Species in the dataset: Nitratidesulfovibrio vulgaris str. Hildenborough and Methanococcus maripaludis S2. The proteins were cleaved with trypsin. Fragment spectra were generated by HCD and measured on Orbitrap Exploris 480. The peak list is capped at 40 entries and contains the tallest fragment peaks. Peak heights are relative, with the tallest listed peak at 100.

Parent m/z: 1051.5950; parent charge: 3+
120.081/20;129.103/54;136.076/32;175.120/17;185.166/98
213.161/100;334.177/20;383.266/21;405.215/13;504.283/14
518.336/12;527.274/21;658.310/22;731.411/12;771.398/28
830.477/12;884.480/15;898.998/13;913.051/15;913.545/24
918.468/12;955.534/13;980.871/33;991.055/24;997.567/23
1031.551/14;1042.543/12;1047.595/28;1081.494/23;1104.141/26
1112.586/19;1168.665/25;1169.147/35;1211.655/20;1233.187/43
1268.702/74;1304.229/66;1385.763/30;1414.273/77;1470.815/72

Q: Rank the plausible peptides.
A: IVIGYAAEEILALAEKEKVDLIIMGTHGR (99%)

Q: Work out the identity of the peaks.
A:
- 136.076: immonium Y
- 175.120: y1
- 185.166: a2
- 213.161: b2
- 334.177: int(IGY)
- 383.266: b4
- 405.215: int(IGYA)
- 527.274: y5
- 658.310: y6
- 771.398: y7
- 884.480: y8
- 898.998: y16 2+
- 955.534: y17 2+
- 980.871: y27 3+
- 991.055: y18 2+
- 997.567: y9
- 1047.595: y19 2+
- 1104.141: y20 2+
- 1112.586: y10
- 1168.665: y21 2+
- 1211.655: y11
- 1233.187: y22 2+
- 1268.702: y23 2+
- 1304.229: y24 2+
- 1385.763: y25 2+
- 1414.273: y26 2+
- 1470.815: y27 2+